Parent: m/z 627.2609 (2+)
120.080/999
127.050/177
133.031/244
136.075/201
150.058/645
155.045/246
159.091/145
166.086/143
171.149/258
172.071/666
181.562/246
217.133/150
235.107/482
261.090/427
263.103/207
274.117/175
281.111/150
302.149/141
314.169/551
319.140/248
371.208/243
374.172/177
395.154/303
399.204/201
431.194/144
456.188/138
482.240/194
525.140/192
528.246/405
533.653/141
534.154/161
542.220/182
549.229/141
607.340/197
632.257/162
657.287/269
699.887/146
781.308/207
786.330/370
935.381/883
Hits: {"GNFPGPFEEEM": 0.80}
Observed mass: 1252.507 Da
Interpreted peaks: {"imm F": 120.08, "y8": 935.38, "b2": 172.07, "y1": 150.06, "y2-18": 261.09, "int(PGPFE)": 528.25, "int(PGPFEE)": 657.29, "b3": 319.14, "b2-17": 155.05, "y6": 781.31, "int(FPGP)": 399.20, "int(PFE)": 374.17, "int(PFEEE)": 632.26, "int(GPFE)": 431.19, "int(FPG)": 302.15, "b5-17": 456.19}

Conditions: The origin of the sample is Homo sapiens. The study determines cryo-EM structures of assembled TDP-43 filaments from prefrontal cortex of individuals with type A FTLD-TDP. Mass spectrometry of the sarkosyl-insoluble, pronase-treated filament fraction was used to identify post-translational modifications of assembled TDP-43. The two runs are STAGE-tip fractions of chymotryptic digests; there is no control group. The digest was prepared with chymotrypsin. MS/MS on Orbitrap Eclipse, fragmentation by HCD.